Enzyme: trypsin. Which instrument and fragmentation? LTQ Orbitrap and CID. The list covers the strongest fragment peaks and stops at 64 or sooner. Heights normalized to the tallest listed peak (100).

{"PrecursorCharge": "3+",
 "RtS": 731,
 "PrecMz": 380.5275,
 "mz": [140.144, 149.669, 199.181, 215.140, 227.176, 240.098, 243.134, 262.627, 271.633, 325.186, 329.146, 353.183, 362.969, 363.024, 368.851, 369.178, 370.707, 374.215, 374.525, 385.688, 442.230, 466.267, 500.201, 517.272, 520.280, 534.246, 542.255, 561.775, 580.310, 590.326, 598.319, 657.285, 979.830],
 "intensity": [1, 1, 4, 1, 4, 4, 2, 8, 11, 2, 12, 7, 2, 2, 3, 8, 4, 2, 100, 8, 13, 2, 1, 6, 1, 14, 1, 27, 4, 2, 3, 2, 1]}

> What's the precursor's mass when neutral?
1138.561 Da, where the mass equals 3 times (m/z − 1.00728).

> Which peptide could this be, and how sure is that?
QQILDEHEK (near certain, 99%)

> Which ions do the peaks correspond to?
internal IL-CO: 199.181
internal IL: 227.176
b2-NH3: 240.098
y4-H2O(2+): 262.627
y4(2+): 271.633
y5(2+): 329.146
b3-NH3: 353.183
parent-H2O(3+): 374.525
y6(2+): 385.688
y7(2+): 442.230
b4-NH3: 466.267
y4: 542.255
b5-H2O: 580.310
b5: 598.319
y5: 657.285

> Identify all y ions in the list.
y4, y5, y6 and y7.